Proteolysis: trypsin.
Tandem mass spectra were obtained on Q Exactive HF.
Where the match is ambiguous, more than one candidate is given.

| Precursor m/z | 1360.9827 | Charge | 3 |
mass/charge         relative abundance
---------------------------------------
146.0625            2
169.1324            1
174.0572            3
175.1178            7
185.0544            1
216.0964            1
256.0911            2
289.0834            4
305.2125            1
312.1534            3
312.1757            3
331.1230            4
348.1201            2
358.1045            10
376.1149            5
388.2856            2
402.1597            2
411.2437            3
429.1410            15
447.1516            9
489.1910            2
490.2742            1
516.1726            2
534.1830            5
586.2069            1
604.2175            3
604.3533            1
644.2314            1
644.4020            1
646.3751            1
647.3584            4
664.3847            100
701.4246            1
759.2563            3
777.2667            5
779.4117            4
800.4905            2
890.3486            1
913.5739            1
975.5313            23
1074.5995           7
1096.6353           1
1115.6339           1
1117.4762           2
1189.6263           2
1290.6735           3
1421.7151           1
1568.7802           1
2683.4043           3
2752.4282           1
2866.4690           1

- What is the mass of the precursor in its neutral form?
  4079.926 Da, which is the difference m/z − 1.00728 multiplied by 3.

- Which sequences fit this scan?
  {"[Acetyl]-MDSASQDINLNS[Phospho]PNK[TMTpro]GVLSDFMTDVPVDPGVVHR": "very likely, 90%", "[Acetyl]-MDSASQDINLNSPNK[TMTpro]GVLS[Phospho]DFMTDVPVDPGVVHR": "long shot, 10%"}

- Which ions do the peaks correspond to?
  664.3847: y6, 975.5313: y9, 429.1410: b4-18, 358.1045: b3-18, 447.1516: b4, 1074.5995: y10, 175.1178: y1, 777.2667: b7, 376.1149: b3, 534.1830: b5, 779.4117: y7, 331.1230: internal-SQD, 289.0834: b2, 647.3584: y6-17, 759.2563: b7-18, 411.2437: y3, 312.1534: internal-DVP, 312.1757: y2, 174.0572: b1, 2683.4043: y22, 1290.6735: y12, 1117.4762: b10, 516.1726: b5-18, 348.1201: a3, 800.4905: internal-PNK[TMTpro]GV, 1189.6263: y11, 402.1597: internal-ASQD, 146.0625: a1, 490.2742: internal-PGVVH, 913.5739: internal-PNK[TMTpro]GVL, 644.4020: internal-PNK[TMTpro], 1421.7151: y13, 305.2125: cleaved tag, 216.0964: internal-SQ, 701.4246: internal-PNK[TMTpro]G, 890.3486: b8, 2752.4282: y23-98, 2866.4690: y24-98, 1568.7802: y14, 644.2314: b6-18

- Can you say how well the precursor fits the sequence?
  The computed m/z is 1360.9838; the error is therefore -0.8 ppm.

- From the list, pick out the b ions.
  b1, b2, b3, b4, b5, b7, b8 and b10.

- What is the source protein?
  Tumor protein D54 (Tpd52l2, Q6PCT3), residues 1 to 34.